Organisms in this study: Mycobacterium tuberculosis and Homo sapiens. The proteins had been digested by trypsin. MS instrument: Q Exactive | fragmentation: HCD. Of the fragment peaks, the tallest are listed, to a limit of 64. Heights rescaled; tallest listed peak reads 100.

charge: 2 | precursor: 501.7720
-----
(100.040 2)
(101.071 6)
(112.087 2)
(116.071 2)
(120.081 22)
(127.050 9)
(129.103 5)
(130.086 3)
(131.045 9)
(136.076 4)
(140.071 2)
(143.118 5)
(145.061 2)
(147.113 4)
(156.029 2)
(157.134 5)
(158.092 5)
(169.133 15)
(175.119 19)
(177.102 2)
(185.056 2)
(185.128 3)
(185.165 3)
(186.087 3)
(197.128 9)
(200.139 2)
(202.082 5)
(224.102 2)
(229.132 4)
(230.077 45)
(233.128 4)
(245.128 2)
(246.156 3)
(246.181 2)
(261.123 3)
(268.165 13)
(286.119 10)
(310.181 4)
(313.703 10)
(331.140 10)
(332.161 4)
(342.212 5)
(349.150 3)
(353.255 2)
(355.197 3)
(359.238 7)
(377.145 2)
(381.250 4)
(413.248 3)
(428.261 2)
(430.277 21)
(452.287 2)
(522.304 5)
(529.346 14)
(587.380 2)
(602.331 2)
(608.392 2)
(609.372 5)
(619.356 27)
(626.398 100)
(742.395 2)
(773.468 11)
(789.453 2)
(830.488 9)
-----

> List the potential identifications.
{"DNFPGLALR": "99%"}

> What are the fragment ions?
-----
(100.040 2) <n/a>
(101.071 6) <n/a>
(112.087 2) <imm. R-NH3>
(116.071 2) <n/a>
(120.081 22) <imm. F>
(127.050 9) <n/a>
(129.103 5) <n/a>
(130.086 3) <n/a>
(131.045 9) <n/a>
(136.076 4) <n/a>
(140.071 2) <n/a>
(143.118 5) <n/a>
(145.061 2) <n/a>
(147.113 4) <n/a>
(156.029 2) <n/a>
(157.134 5) <int LA-CO>
(158.092 5) <y1-NH3>
(169.133 15) <n/a>
(175.119 19) <y1>
(177.102 2) <n/a>
(185.056 2) <n/a>
(185.128 3) <int LA>
(185.165 3) <n/a>
(186.087 3) <n/a>
(197.128 9) <n/a>
(200.139 2) <n/a>
(202.082 5) <a2>
(224.102 2) <n/a>
(229.132 4) <n/a>
(230.077 45) <b2>
(233.128 4) <n/a>
(245.128 2) <int FP>
(246.156 3) <n/a>
(246.181 2) <n/a>
(261.123 3) <n/a>
(268.165 13) <int PGL>
(286.119 10) <n/a>
(310.181 4) <n/a>
(313.703 10) <y6 2+>
(331.140 10) <n/a>
(332.161 4) <n/a>
(342.212 5) <y3-NH3>
(349.150 3) <a3>
(353.255 2) <n/a>
(355.197 3) <n/a>
(359.238 7) <y3>
(377.145 2) <b3>
(381.250 4) <n/a>
(413.248 3) <n/a>
(428.261 2) <n/a>
(430.277 21) <n/a>
(452.287 2) <int PGLAL>
(522.304 5) <n/a>
(529.346 14) <y5>
(587.380 2) <n/a>
(602.331 2) <n/a>
(608.392 2) <n/a>
(609.372 5) <y6-NH3>
(619.356 27) <n/a>
(626.398 100) <y6>
(742.395 2) <n/a>
(773.468 11) <y7>
(789.453 2) <n/a>
(830.488 9) <n/a>
-----

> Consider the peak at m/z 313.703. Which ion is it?
m/z 313.703 = y6 2+; the last 6 residues (PGLALR), charge 2+.

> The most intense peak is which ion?
For m/z 626.398, the assignment is y6: the last 6 residues (PGLALR), charge 1+.